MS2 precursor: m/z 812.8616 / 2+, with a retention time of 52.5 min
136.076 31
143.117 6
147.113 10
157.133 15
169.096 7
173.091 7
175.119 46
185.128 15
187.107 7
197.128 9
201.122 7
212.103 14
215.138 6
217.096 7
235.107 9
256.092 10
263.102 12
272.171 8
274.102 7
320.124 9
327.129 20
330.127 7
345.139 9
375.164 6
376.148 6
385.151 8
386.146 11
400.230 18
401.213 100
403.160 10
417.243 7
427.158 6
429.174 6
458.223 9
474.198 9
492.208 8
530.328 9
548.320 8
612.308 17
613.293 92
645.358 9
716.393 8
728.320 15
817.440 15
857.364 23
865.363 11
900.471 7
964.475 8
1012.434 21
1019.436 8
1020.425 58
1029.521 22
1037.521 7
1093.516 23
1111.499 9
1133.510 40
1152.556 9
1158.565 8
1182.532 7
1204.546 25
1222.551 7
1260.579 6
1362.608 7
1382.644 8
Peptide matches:
#1 FDGTALYEDPDPQ(+0.98)R (95%)
Calculated mass: 1623.7053 Da
Residues the ladder does not order: F1-D2, P10-D11, P12-Q13
Assigned peaks:
136.076 31 immonium Y
143.117 6 ?
147.113 10 ?
157.133 15 internal AL-CO
169.096 7 ?
173.091 7 internal TA
175.119 46 y1
185.128 15 internal AL
187.107 7 ?
197.128 9 ?
201.122 7 ?
212.103 14 ?
215.138 6 ?
217.096 7 ?
235.107 9 a2
256.092 10 internal DGT-H2O
263.102 12 b2
272.171 8 ?
274.102 7 internal DGT
320.124 9 b3
327.129 20 ?
330.127 7 ?
345.139 9 internal DGTA
375.164 6 ?
376.148 6 ?
385.151 8 ?
386.146 11 ?
400.230 18 ?
401.213 100 y3
403.160 10 b4-H2O
417.243 7 ?
427.158 6 ?
429.174 6 ?
458.223 9 ?
474.198 9 b5-H2O
492.208 8 b5
530.328 9 ?
548.320 8 ?
612.308 17 ?
613.293 92 y5
645.358 9 ?
716.393 8 ?
728.320 15 y6
817.440 15 ?
857.364 23 y7
865.363 11 ?
900.471 7 ?
964.475 8 ?
1012.434 21 b9
1019.436 8 ?
1020.425 58 y8
1029.521 22 ?
1037.521 7 ?
1093.516 23 ?
1111.499 9 ?
1133.510 40 y9
1152.556 9 ?
1158.565 8 ?
1182.532 7 ?
1204.546 25 y10
1222.551 7 ?
1260.579 6 ?
1362.608 7 y12
1382.644 8 ?

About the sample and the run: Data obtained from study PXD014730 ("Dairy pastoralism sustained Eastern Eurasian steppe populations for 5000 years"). Sample details: organism: Homo sapiens (ancient); material: dental calculus; extract: demineralized, SP3 protein extraction. enzyme=trypsin. Instrument = Q Exactive.